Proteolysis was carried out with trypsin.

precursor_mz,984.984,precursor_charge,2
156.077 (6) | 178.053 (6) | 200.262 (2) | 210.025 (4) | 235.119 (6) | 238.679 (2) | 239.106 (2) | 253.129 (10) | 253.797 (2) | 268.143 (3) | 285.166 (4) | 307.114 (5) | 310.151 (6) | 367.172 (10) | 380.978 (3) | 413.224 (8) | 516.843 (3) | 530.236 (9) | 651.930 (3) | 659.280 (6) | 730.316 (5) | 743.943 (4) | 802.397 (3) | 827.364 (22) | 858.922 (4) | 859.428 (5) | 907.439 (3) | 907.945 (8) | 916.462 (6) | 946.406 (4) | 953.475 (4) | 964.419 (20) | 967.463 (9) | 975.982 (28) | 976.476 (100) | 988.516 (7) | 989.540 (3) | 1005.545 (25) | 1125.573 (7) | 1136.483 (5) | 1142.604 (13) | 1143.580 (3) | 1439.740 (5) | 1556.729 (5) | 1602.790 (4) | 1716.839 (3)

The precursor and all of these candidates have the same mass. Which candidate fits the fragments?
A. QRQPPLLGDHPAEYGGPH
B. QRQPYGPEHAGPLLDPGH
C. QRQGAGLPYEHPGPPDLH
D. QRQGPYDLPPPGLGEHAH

A - QRQPPLLGDHPAEYGGPH.

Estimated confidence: 0.99
Ion assignments: 156.077 = y1, 235.119 = y2-H2O, 253.129 = y2, 268.143 = b2-NH3, 285.166 = b2, 310.151 = y3, 367.172 = y4, 413.224 = b3, 530.236 = y5, 659.280 = y6, 730.316 = y7, 827.364 = y8, 858.922 = b16++, 859.428 = b16++ M+1, 907.439 = b17++, 946.406 = y9-H2O, 964.419 = y9, 975.982 = p-H2O++, 976.476 = p-NH3++, 988.516 = b9-NH3, 1005.545 = b9, 1125.573 = b10-NH3, 1136.483 = y11, 1142.604 = b10, 1439.740 = b13, 1556.729 = y15, 1602.790 = b14, 1716.839 = b16